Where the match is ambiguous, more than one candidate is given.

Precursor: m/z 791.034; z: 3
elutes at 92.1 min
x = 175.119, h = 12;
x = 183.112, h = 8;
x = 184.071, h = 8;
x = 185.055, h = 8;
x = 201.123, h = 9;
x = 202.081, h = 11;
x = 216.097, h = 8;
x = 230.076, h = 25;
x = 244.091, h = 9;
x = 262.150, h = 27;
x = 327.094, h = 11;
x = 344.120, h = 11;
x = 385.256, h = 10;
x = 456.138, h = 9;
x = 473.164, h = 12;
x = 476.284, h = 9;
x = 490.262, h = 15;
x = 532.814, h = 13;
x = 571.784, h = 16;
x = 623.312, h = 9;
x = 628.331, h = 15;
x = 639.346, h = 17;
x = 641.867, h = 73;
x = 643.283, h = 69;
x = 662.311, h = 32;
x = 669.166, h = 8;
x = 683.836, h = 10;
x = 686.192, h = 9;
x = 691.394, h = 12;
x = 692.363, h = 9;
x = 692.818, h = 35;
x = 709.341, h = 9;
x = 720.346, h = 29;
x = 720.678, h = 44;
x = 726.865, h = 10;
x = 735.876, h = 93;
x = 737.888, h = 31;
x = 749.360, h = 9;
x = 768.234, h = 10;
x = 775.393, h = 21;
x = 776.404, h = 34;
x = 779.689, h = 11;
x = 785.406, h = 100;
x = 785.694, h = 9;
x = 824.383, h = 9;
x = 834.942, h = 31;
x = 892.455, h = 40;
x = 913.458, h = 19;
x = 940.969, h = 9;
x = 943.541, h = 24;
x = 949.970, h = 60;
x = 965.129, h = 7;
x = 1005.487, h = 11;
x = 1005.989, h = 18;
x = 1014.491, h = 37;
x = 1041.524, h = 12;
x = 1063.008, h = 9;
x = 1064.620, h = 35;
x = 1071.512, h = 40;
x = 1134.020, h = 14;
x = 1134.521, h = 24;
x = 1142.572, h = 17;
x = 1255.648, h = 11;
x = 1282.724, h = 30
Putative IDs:
- NDNEDDVVSQLTQHHYSITR 99%
Modified residues: none; Bond coverage: 16 of 19; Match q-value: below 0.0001; Source protein: Transcriptional regulator (CLOSTASPAR_02638, C0D057); Protein positions: 10-29; Species: [Clostridium] asparagiforme; Precursor neutral mass: 2370.080 Da
Fragment assignments:
ion	m/z
y1	175.119
internal-SI-18	183.112
internal-SI	201.123
a2	202.081
internal-SQ	216.097
b2	230.076
internal-NE	244.091
b3-17	327.094
b3	344.120
b4-17	456.138
b4	473.164
y4	476.284
y9^2	571.784
y10^2	628.331
y5	639.346
b6-17	686.192
y11^2	692.363
y12-18^2	726.865
y12^2	735.876
y6	776.404
y13^2	785.406
y14^2	834.942
y15^2	892.455
y7	913.458
y16-18^2	940.969
y16^2	949.970
y17-18^2	1005.487
y17-17^2	1005.989
y17^2	1014.491
y8	1041.524
y18-17^2	1063.008
y18^2	1071.512
y9	1142.572
y10	1255.648

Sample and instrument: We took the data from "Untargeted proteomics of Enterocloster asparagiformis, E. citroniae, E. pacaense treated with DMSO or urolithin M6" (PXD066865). Sample conditions: material: cell lysate; treatment: vehicle (DMSO); time: 4 h. Protein digestion was performed with trypsin. The experiment used Orbitrap Fusion as its mass spectrometer.